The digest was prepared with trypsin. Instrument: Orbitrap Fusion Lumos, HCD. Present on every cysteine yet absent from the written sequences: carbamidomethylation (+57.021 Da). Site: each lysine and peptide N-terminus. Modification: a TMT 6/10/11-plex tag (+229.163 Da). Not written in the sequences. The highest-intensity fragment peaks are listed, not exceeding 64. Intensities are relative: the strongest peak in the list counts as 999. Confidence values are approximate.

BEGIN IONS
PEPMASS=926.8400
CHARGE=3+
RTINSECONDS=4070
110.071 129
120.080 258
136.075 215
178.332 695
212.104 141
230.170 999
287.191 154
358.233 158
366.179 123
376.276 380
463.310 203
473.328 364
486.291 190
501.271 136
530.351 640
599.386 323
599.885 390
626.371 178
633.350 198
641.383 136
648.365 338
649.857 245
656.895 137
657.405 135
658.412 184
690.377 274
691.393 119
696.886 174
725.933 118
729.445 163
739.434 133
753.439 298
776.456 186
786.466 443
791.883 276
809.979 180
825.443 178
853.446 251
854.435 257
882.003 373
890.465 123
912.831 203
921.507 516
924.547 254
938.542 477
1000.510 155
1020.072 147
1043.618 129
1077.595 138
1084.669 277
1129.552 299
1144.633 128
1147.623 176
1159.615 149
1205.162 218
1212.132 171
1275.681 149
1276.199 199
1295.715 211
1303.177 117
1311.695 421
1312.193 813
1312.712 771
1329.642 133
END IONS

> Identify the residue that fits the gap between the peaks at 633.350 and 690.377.
The peaks are 57.027 apart, matching glycine (G) with residue mass 57.021.

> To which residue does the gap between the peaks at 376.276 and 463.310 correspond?
Peak-to-peak difference 87.034; matches serine (S), residue mass 87.032.

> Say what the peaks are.
immonium H at 110.071; immonium F at 120.080; immonium Y at 136.075; whole tag at 230.170; b1 at 287.191; b2 at 358.233; internal-HDI at 366.179; y1 at 376.276; y2 at 463.310; b4 at 486.291; y6^2 at 599.386; y6^2 isotope at 599.885; y3 at 626.371; b5 at 633.350; y7^2 at 656.895; b6 at 690.377; a7 at 825.443; b7 at 853.446; b8 at 1000.510; y5 at 1084.669; b9 at 1129.552; b11 at 1329.642

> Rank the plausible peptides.
GAGAFGYFEVTHDITKYSK
Posterior probability: 99%
Runners-up: n/a